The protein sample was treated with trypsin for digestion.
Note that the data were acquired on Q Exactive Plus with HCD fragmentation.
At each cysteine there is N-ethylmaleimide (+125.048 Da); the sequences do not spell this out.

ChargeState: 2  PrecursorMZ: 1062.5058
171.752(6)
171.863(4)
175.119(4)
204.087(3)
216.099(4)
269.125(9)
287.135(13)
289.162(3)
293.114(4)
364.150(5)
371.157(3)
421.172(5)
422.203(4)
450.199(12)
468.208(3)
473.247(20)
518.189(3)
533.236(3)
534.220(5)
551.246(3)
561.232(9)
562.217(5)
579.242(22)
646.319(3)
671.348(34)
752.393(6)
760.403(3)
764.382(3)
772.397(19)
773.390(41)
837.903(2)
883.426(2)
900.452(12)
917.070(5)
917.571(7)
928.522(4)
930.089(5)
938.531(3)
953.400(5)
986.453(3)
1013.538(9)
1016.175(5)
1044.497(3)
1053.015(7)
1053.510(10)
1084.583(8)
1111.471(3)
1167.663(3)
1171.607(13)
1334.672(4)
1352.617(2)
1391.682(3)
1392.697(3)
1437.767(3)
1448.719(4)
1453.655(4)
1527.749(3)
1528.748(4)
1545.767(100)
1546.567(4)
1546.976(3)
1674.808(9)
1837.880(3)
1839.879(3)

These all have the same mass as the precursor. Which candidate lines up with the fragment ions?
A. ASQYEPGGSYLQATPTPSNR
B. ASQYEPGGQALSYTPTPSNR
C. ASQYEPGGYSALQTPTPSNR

Answer: C
b and y ions that find a matching peak: 19 for A, 18 for B and 24 for C.

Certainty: 0.99
Annotation: 175.119 [y1], 289.162 [y2], 473.247 [y4], 671.348 [y6], 772.397 [y7], 900.452 [y8], 1013.538 [y9], 1084.583 [y10], 1171.607 [y11], 1334.672 [y12], 1391.682 [y13], 1448.719 [y14], 1545.767 [y15], 773.390 [y15 2+], 1674.808 [y16], 837.903 [y16 2+], 1837.880 [y17], 287.135 [b3], 450.199 [b4], 579.242 [b5], 953.400 [b9], 1111.471 [b11], 1352.617 [b13], 1453.655 [b14], 883.426 [y8-NH3], 1527.749 [y15-H2O], 1528.748 [y15-NH3], 764.382 [y15-H2O 2+], 269.125 [b3-H2O], 561.232 [b5-H2O], 562.217 [b5-NH3], 422.203 [a4], 551.246 [a5], 216.099 [SQ internal], 293.114 [YE internal], 421.172 [QYE internal], 533.236 [PGGYSA internal], 1392.697 [y13 isotope]